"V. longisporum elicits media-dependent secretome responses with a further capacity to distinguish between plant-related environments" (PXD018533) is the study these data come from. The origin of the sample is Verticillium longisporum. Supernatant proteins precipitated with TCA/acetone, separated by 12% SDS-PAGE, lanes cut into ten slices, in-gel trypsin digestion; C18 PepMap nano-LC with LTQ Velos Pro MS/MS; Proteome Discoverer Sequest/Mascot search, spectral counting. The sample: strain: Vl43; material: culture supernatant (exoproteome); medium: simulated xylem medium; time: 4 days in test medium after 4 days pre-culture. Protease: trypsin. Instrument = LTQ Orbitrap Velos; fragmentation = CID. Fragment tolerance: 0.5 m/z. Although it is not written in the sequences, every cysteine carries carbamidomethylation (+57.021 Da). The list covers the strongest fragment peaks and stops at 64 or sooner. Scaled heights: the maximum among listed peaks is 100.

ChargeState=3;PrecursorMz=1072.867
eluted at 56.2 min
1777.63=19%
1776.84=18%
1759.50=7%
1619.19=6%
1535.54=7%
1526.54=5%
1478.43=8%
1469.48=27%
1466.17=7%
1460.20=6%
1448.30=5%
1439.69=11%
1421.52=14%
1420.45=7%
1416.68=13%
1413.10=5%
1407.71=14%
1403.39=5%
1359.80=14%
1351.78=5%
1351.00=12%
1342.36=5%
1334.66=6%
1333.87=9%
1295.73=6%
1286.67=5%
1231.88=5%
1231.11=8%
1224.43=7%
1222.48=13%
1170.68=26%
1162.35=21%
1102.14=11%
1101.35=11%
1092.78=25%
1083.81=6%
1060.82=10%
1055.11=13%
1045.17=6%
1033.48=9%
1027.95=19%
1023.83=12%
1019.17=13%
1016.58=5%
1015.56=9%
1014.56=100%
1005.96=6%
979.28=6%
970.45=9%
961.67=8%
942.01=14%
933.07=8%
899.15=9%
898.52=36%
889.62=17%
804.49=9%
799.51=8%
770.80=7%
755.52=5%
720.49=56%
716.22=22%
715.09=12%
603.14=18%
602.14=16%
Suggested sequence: N(deam)GIVIEQDYEN(deam)GSPTGTPTAGVPITDLTINK, probable
Mods: deamidation on N1 and deamidation on N11
Chemical formula: C139H222N34O53
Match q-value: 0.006
Precursor neutral mass: 3215.579 Da
Stretches of unproven order: N1-I3, I5-E6, D8-Y9, P14-T15, P18-A20, G21-V22, P23-I24, T25-K31
Assignments:
ion	m/z
y14^2	720.49
b7	755.52
y15^2	770.80
y16^2	799.51
y7	804.49
b17^2 or y18-H2O^2	889.62
y18^2	898.52
y19-H2O^2	933.07
y19^2	942.01
y20-H2O^2	961.67
y20^2	970.45
b19-H2O^2	979.28
y9	1014.56
y9 13C	1015.56
y21-H2O^2	1019.17
b20^2	1023.83
y21^2	1027.95
b9	1033.48
y22^2	1092.78
b22^2	1102.14
b10	1162.35
y11	1170.68
y24-H2O^2	1222.48
y25-H2O^2	1286.67
y25^2	1295.73
b13-H2O	1403.39
y27-H2O^2	1407.71
b28-H2O^2	1413.10
y27^2	1416.68
b13	1421.52
y14	1439.69
y28^2	1466.17